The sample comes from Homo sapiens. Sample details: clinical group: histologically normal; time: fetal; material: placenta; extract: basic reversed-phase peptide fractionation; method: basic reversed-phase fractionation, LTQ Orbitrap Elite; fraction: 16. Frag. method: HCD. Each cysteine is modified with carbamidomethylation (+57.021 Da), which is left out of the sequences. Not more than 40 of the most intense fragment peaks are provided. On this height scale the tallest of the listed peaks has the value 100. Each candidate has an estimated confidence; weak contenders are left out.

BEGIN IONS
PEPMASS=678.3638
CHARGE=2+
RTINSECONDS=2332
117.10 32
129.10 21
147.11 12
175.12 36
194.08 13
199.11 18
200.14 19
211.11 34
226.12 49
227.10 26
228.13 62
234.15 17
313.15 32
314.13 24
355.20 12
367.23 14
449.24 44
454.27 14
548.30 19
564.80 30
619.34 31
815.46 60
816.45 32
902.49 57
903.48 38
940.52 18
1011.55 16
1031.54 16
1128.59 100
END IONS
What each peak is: 147.11 -> y1 +K | 234.15 -> y2 +S | 449.24 -> y4 +SQ | 548.30 -> y5 +V | 619.34 -> y6 +A | 815.46 -> y8 +PV | 902.49 -> y9 +S | 1031.54 -> y10 +Q[Deamidated] | 1128.59 -> y11 +P | 564.80 -> y11^2+ | 228.13 -> b2 +VQ | 129.10 -> y1-18 | 211.11 -> b2-17 | 200.14 -> a2 | 199.11 -> int. PQ[Deamidated]-28 | 226.12 -> int. QP | 227.10 -> int. PQ[Deamidated] | 314.13 -> int. PQ[Deamidated]S | 355.20 -> int. SPVA | 367.23 -> int. PVAV | 454.27 -> int. PVAVS
Likeliest peptide: VQPQ[Deamidated]SPVAVSQSK
How sure: confident
Not ruled out: none in contention
Modified residues: deamidation on Q4
Monoisotopic mass: 1354.7092 Da
Intensity explained: 76%
Cleavages seen: 9 of 12
From protein: Fibronectin (FN1, P02751)
Protein positions: 37-49
Observed mass: 1354.713 Da
Residues whose order the peaks leave open: V1-Q2, P6-V7, S10-Q11